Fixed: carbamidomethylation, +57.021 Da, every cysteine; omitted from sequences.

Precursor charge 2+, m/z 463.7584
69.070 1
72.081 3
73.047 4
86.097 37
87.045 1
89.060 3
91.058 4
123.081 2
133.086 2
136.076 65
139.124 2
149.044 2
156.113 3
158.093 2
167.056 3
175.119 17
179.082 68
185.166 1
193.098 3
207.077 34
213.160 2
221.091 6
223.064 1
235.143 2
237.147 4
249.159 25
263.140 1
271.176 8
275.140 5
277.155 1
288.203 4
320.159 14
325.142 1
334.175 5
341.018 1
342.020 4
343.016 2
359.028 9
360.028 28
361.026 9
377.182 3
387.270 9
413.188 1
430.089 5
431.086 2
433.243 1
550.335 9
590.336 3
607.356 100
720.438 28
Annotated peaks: 175.119 = y_1+ +R, 288.203 = y_2+ +I, 387.270 = y_3+ +V, 550.335 = y_4+ +Y, 607.356 = y_5+ +G, 720.438 = y_6+ +I, 207.077 = b_1+ +(carb)-Y, 320.159 = b_2+ +I, 377.182 = b_3+ +G, 158.093 = y_1-NH3+, 271.176 = y_2-NH3+, 590.336 = y_5-NH3+, 179.082 = a_1+, 185.166 = internal-VI-CO, 193.098 = internal-GY-CO, 213.160 = internal-VI, 221.091 = internal-GY, 235.143 = internal-YV-CO, 263.140 = internal-YV, 334.175 = internal-IGY, 433.243 = internal-IGYV, 72.081 = imm. V, 86.097 = imm. L/I, 136.076 = imm. Y
Candidates:
1) (carb)-YIGYVIR (confidence 0.85)
Elemental formula: C44H67N11O11 | Theoretical neutral mass: 925.5022 Da | Precursor error: +0.1 ppm | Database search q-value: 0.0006 | Protein: Collagen alpha-3(VI) chain (Col6a3, E9PWQ3) | Protein positions: 2638-2644 | Protein's organism: Mus musculus | Observed mass: 925.502 Da | Order taken from the database: none

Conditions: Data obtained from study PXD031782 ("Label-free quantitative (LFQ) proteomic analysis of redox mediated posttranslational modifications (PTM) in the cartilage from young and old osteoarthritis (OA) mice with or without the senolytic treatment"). Species: Mus musculus. The sample: strain: C57BL/6; material: knee joint cartilage; health: osteoarthritis (anterior cruciate ligament transection). The proteins were cleaved with trypsin. MS used: Q Exactive HF.